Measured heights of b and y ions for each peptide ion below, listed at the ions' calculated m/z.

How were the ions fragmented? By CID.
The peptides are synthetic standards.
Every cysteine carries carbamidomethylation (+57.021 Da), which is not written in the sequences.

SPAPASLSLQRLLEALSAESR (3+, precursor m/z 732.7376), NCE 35
256.129 | 60 b3
262.151 | 40 y2
391.194 | 40 y3
424.219 | 10 b5
462.231 | 110 y4
549.263 | 250 y5
554.809 | 20 b11++
611.351 | 50 b12++
622.852 | 30 y11++
624.335 | 30 b7
662.347 | 90 y6
667.893 | 110 b13++
686.881 | 30 y12++
711.367 | 20 b8
743.423 | 30 y13++
767.933 | 140 b15++
786.939 | 130 y14++
824.451 | 150 b9
843.481 | 60 y15++
862.427 | 130 y8
867.991 | 70 b17++
886.997 | 100 y16++
903.510 | 80 b18++
922.515 | 80 y17++
968.031 | 40 b19++
971.042 | 999 y18++
975.511 | 40 y9
1006.560 | 230 y19++
1011.547 | 20 b20++
1088.595 | 10 y10

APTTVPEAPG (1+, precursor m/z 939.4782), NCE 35
470.261 | 999 b5
567.314 | 40 b6
569.293 | 40 y6
670.341 | 20 y7
696.356 | 70 b7
767.393 | 869 b8
864.446 | 50 b9

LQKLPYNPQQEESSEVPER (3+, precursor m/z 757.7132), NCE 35
242.150 | 63 b2
370.245 | 84 b3
401.214 | 579 y3
402.198 | 116 y7++
466.720 | 21 y8++
483.329 | 337 b4
500.283 | 221 y4
541.803 | 74 b9++
580.382 | 32 b5
595.270 | 32 y10++
605.833 | 84 b10++
629.325 | 126 y5
659.299 | 11 y11++
670.354 | 105 b11++
707.826 | 999 y12++
716.357 | 179 y6
734.875 | 179 b12++
743.445 | 116 b6
764.847 | 42 y13++
778.391 | 63 b13++
803.389 | 294 y7
821.907 | 63 b14++
846.379 | 21 y14++
857.488 | 347 b7
886.429 | 273 b15++
894.905 | 978 y15++
932.432 | 189 y8
935.963 | 610 b16++
951.447 | 421 y16++
954.541 | 11 b8
1015.495 | 494 y17++
1049.010 | 53 b18++
1061.475 | 168 y9
1079.524 | 21 y18++
1082.599 | 53 b9
1189.533 | 105 y10
1210.658 | 11 b10
1414.645 | 32 y12

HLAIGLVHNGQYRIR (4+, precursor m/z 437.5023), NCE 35
175.119 | 30 y1
251.150 | 180 b2
288.203 | 20 y2
303.192 | 100 b6++
304.187 | 50 y4++
322.187 | 180 b3
338.194 | 10 b10+++
348.521 | 559 y8+++
352.726 | 30 b7++
368.217 | 70 y5++
380.881 | 30 b11+++
381.544 | 220 y9+++
396.727 | 100 y6++
419.239 | 240 y10+++
421.256 | 100 b8++
453.749 | 350 y7++
475.941 | 160 y12+++
478.277 | 50 b9++
487.269 | 20 b13+++
492.293 | 160 b5
499.620 | 370 y13+++
506.788 | 40 b10++
522.278 | 999 y8++
524.963 | 30 b14+++
537.314 | 180 y14+++
570.817 | 50 b11++
571.812 | 270 y9++
605.377 | 290 b6
607.367 | 70 y4
628.355 | 60 y10++
656.865 | 490 y11++
704.445 | 130 b7
713.407 | 100 y12++
748.926 | 30 y13++

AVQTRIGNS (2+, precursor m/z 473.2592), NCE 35
171.113 | 170 b2
220.093 | 60 y2
277.114 | 90 y3
299.171 | 150 b3
363.716 | 20 b7++
388.206 | 999 y7++
390.198 | 629 y4
400.219 | 80 b4
420.738 | 310 b8++
437.741 | 100 y8++
546.299 | 120 y5
556.320 | 719 b5
647.347 | 340 y6
669.404 | 380 b6
726.426 | 110 b7
775.406 | 410 y7
840.469 | 10 b8

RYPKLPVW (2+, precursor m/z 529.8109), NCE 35
205.097 | 60 y1
304.166 | 30 y2
320.172 | 110 b2
321.702 | 40 y5++
378.232 | 60 b6++
401.218 | 270 y3
417.224 | 10 b3
427.766 | 999 b7++
514.302 | 60 y4
545.319 | 140 b4
658.404 | 579 b5
739.450 | 30 y6
755.456 | 20 b6
854.525 | 120 b7
902.513 | 20 y7

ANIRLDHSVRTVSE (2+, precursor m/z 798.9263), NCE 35
410.725 | 10 b7++
454.241 | 20 b8++
455.272 | 40 b4
515.252 | 20 y9++
568.357 | 30 b5
581.826 | 50 b10++
591.310 | 50 y5
632.349 | 30 b11++
649.844 | 80 y11++
681.884 | 30 b12++
683.383 | 999 b6
690.378 | 40 y6
706.386 | 40 y12++
725.400 | 150 b13++
763.408 | 60 y13++
777.410 | 140 y7
820.442 | 30 b7
907.474 | 20 b8
914.469 | 929 y8
1006.543 | 30 b9
1029.496 | 40 y9
1142.580 | 50 y10

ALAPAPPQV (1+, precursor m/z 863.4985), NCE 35
343.198 | 70 y3
440.250 | 999 y4
511.287 | 20 y5
521.308 | 40 b6
608.340 | 809 y6
679.377 | 350 y7
746.420 | 160 b8

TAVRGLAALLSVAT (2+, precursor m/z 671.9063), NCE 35
272.160 | 24 b3
377.203 | 47 y4
427.266 | 24 b9++
428.262 | 24 b4
483.808 | 94 b10++
490.287 | 82 y5
527.324 | 82 b11++
536.330 | 12 y11++
576.859 | 270 b12++
585.864 | 35 y12++
598.367 | 129 b6
603.371 | 223 y6
612.377 | 999 b13++
621.382 | 35 y13++
740.441 | 106 b8
745.445 | 24 y8
853.525 | 188 b9
966.609 | 259 b10
1053.641 | 82 b11
1152.710 | 106 b12

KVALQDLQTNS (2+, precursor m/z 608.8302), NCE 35
220.093 | 88 y2
228.171 | 29 b2
299.208 | 88 b3
321.140 | 264 y3
412.292 | 264 b4
449.199 | 294 y4
499.287 | 88 b9++
540.350 | 470 b5
556.309 | 558 b10++
562.283 | 88 y5
655.377 | 147 b6
677.310 | 235 y6
768.461 | 529 b7
805.369 | 206 y7
896.520 | 999 b8
918.453 | 176 y8
989.490 | 88 y9
997.568 | 529 b9